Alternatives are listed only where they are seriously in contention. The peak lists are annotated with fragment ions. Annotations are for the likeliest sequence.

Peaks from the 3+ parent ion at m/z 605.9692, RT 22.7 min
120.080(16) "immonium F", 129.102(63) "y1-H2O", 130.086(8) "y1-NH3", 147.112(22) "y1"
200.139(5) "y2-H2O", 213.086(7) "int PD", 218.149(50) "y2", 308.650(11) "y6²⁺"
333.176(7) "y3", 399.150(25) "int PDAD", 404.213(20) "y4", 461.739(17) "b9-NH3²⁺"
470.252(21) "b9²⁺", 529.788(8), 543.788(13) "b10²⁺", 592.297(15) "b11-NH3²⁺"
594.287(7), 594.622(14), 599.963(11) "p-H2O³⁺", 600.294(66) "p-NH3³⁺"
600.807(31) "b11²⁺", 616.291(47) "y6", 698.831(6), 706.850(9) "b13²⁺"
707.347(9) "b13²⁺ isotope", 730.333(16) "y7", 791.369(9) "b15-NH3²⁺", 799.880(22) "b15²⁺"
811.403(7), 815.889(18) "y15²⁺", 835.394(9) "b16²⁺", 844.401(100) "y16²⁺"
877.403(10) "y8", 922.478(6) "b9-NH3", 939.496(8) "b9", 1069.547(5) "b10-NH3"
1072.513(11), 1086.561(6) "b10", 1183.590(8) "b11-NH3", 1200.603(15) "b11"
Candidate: KGTVRPANDFNPDADAK (prob. 0.99)
Calculated monoisotopic mass: 1814.8911 Da
Mass error: -2.9 ppm
Share of listed intensity explained: 93%
From protein: Annexin A6 (ANXA6, P08133)
Protein's organism: Homo sapiens

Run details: Material from Homo sapiens was analysed. Method used for fragmentation: HCD.